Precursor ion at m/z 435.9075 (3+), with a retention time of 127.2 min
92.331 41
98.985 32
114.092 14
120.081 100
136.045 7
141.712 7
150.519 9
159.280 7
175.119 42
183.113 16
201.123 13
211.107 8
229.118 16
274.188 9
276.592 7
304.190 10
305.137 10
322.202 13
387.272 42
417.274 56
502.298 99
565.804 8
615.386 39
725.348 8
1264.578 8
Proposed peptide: EVLDSFLDLVR
Estimated probability: 99%
Modified residues: none
Matched intensity: 59%
Backbone bonds with an ion: 6 of 10
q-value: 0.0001
Source protein: Amino acid transporter (Slc1a5, Q5U647)
Protein positions: 182-192
Measured neutral mass: 1304.701 Da
Peak labels: imm. F (120.081); y_4 (502.298); y_1 (175.119); y_3 (387.272); y_5 (615.386); b_2 (229.118); a_2 (201.123); y_2 (274.188); b_2-H2O (211.107)

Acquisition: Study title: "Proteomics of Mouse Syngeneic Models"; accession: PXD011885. Origin (species): Mus musculus. Experimental condition: strain: 4T1; tumor type: breast cancer; extract: membrane-enriched fraction. The digest was prepared with trypsin. Instrument: Q Exactive (fragmentation by HCD).